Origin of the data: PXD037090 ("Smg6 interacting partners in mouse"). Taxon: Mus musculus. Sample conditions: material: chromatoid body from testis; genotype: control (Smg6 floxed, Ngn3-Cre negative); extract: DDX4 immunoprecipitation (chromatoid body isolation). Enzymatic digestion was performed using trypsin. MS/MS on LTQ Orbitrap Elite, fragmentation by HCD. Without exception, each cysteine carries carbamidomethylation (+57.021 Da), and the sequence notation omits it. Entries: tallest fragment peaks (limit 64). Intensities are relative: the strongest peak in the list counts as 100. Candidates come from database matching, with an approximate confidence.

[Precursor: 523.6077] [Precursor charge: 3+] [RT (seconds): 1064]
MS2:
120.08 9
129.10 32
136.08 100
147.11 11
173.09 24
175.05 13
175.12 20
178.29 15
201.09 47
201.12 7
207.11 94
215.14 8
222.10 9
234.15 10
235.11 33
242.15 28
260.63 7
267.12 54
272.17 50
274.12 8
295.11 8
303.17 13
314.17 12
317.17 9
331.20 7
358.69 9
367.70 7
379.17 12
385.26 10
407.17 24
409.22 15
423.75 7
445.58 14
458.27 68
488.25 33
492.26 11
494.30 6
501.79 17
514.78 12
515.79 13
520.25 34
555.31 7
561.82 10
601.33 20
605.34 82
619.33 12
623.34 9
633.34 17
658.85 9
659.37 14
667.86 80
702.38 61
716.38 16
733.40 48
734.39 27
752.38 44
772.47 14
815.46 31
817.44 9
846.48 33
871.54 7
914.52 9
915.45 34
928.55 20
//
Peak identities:
- immonium Y, 136.08
- y1, 175.12
- a2, 207.11
- b2, 235.11
- y2, 272.17
- PDGH internal, 407.17
- y12+++, 445.58
- y4, 488.25
- PDGHL internal, 520.25
- y10++, 561.82
- y5, 601.33
- y11++, 619.33
- PDGHLI internal, 633.34
- y12-H2O++, 658.85
- y12++, 667.86
- y6, 702.38
- y7, 815.46
- y8, 928.55
Likeliest peptide: YAPDGHLITLSEPR, 99%
Formula: C70H109N19O22
Theoretical neutral mass: 1567.7995 Da
Cleavages seen: 10 of 13
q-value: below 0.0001
Residues whose order the peaks leave open: Y1-A2, G5-H6, S11-E12